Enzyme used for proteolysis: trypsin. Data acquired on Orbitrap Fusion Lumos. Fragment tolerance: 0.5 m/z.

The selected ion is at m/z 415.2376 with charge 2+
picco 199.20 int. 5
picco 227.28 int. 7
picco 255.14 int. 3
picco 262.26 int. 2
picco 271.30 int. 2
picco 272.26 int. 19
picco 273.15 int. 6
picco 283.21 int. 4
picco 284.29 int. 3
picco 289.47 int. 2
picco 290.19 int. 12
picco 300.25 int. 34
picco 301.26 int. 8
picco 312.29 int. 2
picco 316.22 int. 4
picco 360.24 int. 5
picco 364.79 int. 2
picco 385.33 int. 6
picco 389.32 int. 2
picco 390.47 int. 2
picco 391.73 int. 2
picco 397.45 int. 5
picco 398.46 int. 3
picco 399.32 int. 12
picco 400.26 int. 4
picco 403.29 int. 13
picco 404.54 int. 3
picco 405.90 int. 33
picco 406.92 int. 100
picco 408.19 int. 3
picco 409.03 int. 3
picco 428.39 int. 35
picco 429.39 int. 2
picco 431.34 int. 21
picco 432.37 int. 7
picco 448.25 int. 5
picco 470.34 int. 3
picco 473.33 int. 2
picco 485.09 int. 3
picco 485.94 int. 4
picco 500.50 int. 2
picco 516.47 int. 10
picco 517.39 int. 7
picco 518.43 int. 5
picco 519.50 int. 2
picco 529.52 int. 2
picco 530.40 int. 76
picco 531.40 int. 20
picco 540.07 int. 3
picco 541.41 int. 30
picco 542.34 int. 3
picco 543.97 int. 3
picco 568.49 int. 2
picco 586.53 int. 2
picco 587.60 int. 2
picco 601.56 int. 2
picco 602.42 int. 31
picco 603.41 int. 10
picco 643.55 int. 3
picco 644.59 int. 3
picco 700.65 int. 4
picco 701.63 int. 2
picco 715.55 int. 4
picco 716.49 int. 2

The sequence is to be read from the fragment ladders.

Converting the precursor at m/z 415.2376 (2+) to neutral mass gives 828.461 Da.

We read the y series from the C-terminus, starting from water plus a proton (19.018):
y(n) 360.24: +341.22 = an open gap
y(n) 431.34: +71.10 = A
y(n) 530.40: +99.06 = V
y(n) 643.55: +113.15 = L/I
Whole peptide (MH+) minus the last y ion: 185.92 = W

b ladder as read from the N-terminus, with a proton (1.007) as the base:
b2 300.25: +299.24 = maybe L/I + W; order not shown
b3 399.32: +99.07 = V
b4 470.34: +71.02 = A
b5 541.41: +71.07 = A
Going from the last b ion to the whole peptide (MH+ minus water): 270.05 = maybe N + R; order not shown

Partial sequence: WLVAA<270.05>. Read L as L or I.

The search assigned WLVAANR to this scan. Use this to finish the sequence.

270.05 = NR (calculated 270.144)
Peptide mass: 828.461 Da (calculated).

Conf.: 95%
Fragment ions: 360.24 y3, 431.34 y4, 530.40 y5, 643.55 y6, 300.25 b2, 399.32 b3, 470.34 b4, 541.41 b5, 272.26 a2 or y2-NH3, 405.90 p-H2O(2+), 400.26 b3 iso1, 432.37 y4 iso1, 531.40 y5 iso1, 542.34 b5 iso1